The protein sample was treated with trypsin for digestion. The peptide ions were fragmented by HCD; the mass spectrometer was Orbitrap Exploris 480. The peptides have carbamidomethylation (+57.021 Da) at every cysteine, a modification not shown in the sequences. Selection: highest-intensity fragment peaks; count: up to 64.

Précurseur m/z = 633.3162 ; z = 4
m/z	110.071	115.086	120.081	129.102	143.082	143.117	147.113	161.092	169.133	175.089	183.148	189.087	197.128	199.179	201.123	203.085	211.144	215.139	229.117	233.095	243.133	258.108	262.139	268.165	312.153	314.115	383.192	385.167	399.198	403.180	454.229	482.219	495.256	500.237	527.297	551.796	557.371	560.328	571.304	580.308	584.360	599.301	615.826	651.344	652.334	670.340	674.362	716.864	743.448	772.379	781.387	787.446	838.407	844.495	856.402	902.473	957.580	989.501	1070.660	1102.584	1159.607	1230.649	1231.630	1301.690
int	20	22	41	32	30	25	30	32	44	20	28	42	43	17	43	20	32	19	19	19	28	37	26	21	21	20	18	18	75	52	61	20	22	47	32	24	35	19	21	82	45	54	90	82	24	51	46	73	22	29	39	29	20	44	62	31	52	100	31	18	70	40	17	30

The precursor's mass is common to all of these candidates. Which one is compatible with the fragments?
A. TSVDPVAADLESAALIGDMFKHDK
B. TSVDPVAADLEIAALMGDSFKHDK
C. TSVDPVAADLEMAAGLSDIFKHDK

TSVDPVAADLEMAAGLSDIFKHDK, listed as C.

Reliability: 0.99
Identified fragments:
* 147.113 = y1
* 262.139 = y2
* 399.198 = y3
* 527.297 = y4
* 674.362 = y5
* 787.446 = y6
* 902.473 = y7
* 989.501 = y8
* 495.256 = y8++
* 1102.584 = y9
* 551.796 = y9++
* 1159.607 = y10
* 580.308 = y10++
* 1230.649 = y11
* 615.826 = y11++
* 1301.690 = y12
* 651.344 = y12++
* 716.864 = y13++
* 781.387 = y14++
* 189.087 = b2
* 403.180 = b4
* 500.237 = b5
* 599.301 = b6
* 670.340 = b7
* 856.402 = b9
* 129.102 = y1-H2O
* 571.304 = y10-H2O++
* 772.379 = y14-H2O++
* 385.167 = b4-H2O
* 482.219 = b5-H2O
* 652.334 = b7-H2O
* 161.092 = a2
* 115.086 = internal-AA-CO
* 143.082 = internal-AA
* 169.133 = internal-PV-CO
* 175.089 = internal-MA-CO
* 197.128 = internal-PV
* 201.123 = internal-LS
* 203.085 = internal-MA
* 215.139 = internal-LE-CO
* 229.117 = internal-DL
* 243.133 = internal-LE
* 258.108 = internal-AAD
* 268.165 = internal-PVA
* 312.153 = internal-VDP
* 383.192 = internal-DPVA
* 454.229 = internal-PVAAD
* 110.071 = H immonium
* 120.081 = F immonium